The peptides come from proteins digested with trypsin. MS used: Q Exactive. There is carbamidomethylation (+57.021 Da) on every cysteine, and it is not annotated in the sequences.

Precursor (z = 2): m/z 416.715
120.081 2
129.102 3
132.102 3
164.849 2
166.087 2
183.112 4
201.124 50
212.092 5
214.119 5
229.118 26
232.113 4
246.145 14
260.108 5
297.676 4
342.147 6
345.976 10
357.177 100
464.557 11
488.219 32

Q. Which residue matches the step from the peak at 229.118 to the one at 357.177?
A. A residue mass of 128.059, that of glutamine (Q), matches the observed gap of 128.059.

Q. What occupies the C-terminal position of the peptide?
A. L/I, leucine or isoleucine.

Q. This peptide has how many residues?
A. 7 residues long.

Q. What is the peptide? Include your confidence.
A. {"DLQMVNI": "95%"}

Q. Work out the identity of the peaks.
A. 132.102 is y1; 201.124 is a2; 214.119 is internal VN; 229.118 is b2; 232.113 is internal QM-CO; 246.145 is y2; 260.108 is internal QM; 357.177 is b3; 488.219 is b4

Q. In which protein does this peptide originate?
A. Prohibitin-2 (PHB2, Q99623), residues 98 to 104.

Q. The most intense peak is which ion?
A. m/z 357.177 is due to b3, that is, the first 3 residues (DLQ), charge 1+.

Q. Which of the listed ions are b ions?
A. b2, b3 and b4.

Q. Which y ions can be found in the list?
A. y1 and y2.